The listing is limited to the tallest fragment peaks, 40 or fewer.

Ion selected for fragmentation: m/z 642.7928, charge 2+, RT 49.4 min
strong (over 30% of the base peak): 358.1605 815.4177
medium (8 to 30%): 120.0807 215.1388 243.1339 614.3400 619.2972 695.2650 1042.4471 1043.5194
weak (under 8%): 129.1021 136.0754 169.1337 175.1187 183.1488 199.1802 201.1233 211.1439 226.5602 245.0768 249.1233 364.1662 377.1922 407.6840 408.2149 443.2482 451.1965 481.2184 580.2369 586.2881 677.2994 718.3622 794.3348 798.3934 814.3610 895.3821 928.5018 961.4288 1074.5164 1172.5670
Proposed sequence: LEFTVDESC(cam)GK, 99%
Modified residues: carbamidomethylation on C9; Molecular formula: C54H85N13O21S; Precursor mass error: +0.5 ppm; Share of listed intensity explained: 28%; Cleavages seen: 7 of 10; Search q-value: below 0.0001; Source protein: NADH:ubiquinone oxidoreductase, NADH-binding (51 kD) subunit (Ferpe_1118, H9UCH6); Precursor neutral mass: 1283.571 Da; Termini: one end was not made by the enzyme
Labelled peaks:
ion	m/z
imm F	120.0807
y1-H2O	129.1021
a2	215.1388
b2	243.1339
y3	364.1662
y4	451.1965
y5	580.2369
y6	695.2650
y7	794.3348
y8	895.3821
y9	1042.4471

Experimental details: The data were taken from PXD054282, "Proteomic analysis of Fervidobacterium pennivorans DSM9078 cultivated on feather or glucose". Organism of origin: Fervidobacterium pennivorans DSM 9078. For digestion, trypsin was used. Analysis was carried out on Orbitrap Exploris 480.